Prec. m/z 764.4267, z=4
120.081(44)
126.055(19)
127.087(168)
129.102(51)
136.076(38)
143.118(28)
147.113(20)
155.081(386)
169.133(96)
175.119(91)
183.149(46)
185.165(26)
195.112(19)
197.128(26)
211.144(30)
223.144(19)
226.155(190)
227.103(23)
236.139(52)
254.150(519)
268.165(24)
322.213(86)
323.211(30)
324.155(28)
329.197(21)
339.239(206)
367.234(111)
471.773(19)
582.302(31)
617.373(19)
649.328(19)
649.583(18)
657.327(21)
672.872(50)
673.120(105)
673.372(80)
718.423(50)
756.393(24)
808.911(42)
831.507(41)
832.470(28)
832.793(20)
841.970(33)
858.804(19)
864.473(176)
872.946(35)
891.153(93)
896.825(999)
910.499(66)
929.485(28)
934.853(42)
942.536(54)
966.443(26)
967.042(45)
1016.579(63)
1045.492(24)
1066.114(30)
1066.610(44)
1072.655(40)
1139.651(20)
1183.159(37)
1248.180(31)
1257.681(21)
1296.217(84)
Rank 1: GPVLPPESFVVLHRPNQDQILTNLSKR
Confidence in the match: high
Molecular formula: C137H224N40O39 | Monoisotopic mass: 3053.6774 Da | Explained intensity: 76% | Bonds covered: 16 of 26 | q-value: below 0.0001 | Measured neutral mass: 3053.678 Da | Residues the ladder does not order: G1-P2, P6-E7, R14-D18, Q19-I20, N23-K26
Peak assignments:
120.081 → imm(F)
127.087 → a2
155.081 → b2
169.133 → internal PV-CO
175.119 → y1
183.149 → internal LP-CO
195.112 → internal PP
197.128 → internal PV
211.144 → internal LP
226.155 → a3
227.103 → internal PE
236.139 → b3-H2O
254.150 → b3
324.155 → internal PPE
339.239 → a4
367.234 → b4
617.373 → y5
657.327 → internal PPESFV
718.423 → y6
831.507 → y7
841.970 → y14 2+
864.473 → y22 3+
896.825 → y23 3+
910.499 → y15 2+
967.042 → y16 2+
1016.579 → y17 2+
1066.114 → y18 2+
1066.610 → y18 2+ isotope
1072.655 → y9
1139.651 → y19 2+
1183.159 → y20 2+
1296.217 → y22 2+

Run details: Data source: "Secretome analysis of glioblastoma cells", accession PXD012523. In terms of species, the sample is from Homo sapiens. The sample: strain: LN308 glioblastoma cell line; material: conditioned medium (secretome); medium: serum-free DMEM; extract: ethanol-precipitated proteins, tryptic digest. Proteolytic enzyme: trypsin. Mass spectrometer Q Exactive, fragmentation HCD.